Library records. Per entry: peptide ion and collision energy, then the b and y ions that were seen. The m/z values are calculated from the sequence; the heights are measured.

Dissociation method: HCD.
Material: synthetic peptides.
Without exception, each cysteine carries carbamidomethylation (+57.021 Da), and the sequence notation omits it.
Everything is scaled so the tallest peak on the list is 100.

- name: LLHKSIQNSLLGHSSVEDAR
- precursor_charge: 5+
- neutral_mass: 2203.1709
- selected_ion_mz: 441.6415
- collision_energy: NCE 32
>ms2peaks
(175.119, 33) = y1
(227.175, 7) = b2
(246.156, 100) = y2
(361.183, 61) = y3
(364.234, 9) = b3
(395.207, 6) = y11^3+
(450.712, 7) = y8^2+
(467.777, 8) = b8^2+
(479.223, 6) = y9^2+
(481.281, 11) = b13^3+
(490.226, 18) = y4
(510.291, 6) = b14^3+
(511.293, 9) = b9^2+
(535.765, 14) = y10^2+
(567.835, 2) = b10^2+
(589.294, 3) = y5
(676.326, 11) = y6
(677.360, 8) = b19^3+
(763.358, 21) = y7

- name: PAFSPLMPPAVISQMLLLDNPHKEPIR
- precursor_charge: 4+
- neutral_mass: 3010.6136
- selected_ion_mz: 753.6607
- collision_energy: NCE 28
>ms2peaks
(169.097, 2) = b2
(175.119, 2) = y1
(316.166, 3) = b3
(403.198, 5) = b4
(495.778, 3) = y8^2+
(553.291, 3) = y9^2+
(609.833, 8) = y10^2+
(613.334, 20) = b6
(666.375, 9) = y11^2+
(668.375, 5) = y17^3+
(722.917, 10) = y12^2+
(724.405, 6) = y19^3+
(744.375, 37) = b7
(756.756, 100) = y20^3+
(788.437, 14) = y13^2+
(852.467, 8) = y14^2+
(895.983, 19) = y15^2+
(938.480, 3) = b9
(952.525, 11) = y16^2+
(990.548, 3) = y8
(1002.059, 6) = y17^2+
(1009.518, 7) = b10
(1086.104, 21) = y19^2+
(1108.586, 7) = b11
(1134.630, 13) = y20^2+

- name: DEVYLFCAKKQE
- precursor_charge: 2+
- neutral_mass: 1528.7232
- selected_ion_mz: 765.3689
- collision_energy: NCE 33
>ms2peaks
(148.060, 2) = y1
(245.077, 100) = b2
(276.119, 5) = y2
(344.145, 65) = b3
(382.192, 2) = y6^2+
(404.214, 15) = y3
(455.726, 5) = y7^2+
(507.209, 14) = b4
(512.268, 5) = y8^2+
(532.309, 10) = y4
(593.800, 9) = y9^2+
(603.346, 9) = y5
(620.293, 5) = b5
(643.334, 3) = y10^2+
(691.842, 1) = b11^2+
(707.855, 1) = y11^2+
(763.377, 20) = y6
(767.361, 1) = b6
(910.445, 22) = y7
(1023.529, 12) = y8
(1186.593, 9) = y9
(1254.619, 1) = b10
(1285.661, 1) = y10